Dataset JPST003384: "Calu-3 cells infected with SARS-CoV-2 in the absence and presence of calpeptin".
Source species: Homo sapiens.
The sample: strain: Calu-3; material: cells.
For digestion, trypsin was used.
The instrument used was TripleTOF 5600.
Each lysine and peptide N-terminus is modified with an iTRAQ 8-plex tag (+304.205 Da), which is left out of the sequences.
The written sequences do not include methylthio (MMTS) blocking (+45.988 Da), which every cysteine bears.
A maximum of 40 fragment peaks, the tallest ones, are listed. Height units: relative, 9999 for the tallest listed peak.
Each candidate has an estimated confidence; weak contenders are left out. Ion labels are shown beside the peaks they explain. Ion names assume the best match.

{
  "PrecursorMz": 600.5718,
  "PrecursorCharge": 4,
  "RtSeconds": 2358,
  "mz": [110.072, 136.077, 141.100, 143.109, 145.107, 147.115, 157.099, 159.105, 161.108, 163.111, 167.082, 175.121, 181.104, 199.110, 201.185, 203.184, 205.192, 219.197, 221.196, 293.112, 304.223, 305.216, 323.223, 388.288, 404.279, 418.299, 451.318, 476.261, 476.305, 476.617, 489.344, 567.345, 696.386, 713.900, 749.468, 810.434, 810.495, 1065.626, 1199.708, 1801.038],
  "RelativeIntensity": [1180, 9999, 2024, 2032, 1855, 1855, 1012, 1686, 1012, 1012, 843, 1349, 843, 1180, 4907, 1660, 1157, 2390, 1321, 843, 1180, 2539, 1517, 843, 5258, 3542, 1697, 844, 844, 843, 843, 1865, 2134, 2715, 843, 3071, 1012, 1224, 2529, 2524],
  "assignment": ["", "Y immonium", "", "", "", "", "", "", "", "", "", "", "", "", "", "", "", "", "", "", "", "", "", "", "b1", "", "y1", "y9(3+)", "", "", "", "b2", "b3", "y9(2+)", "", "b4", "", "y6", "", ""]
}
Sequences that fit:
1. VYENYPTYDLTERK - 0.99
Molecular formula: C95[13C]14H167N25[15N]2O33; Precursor error: -2.0 ppm; Explained intensity: 37%; Backbone bonds with an ion: 7 of 13; From protein: Protein DEK (DEK, P35659); Residues: 350-363; Measured neutral mass: 2398.258 Da; Stretches of unproven order: P6-Y8, D9-R13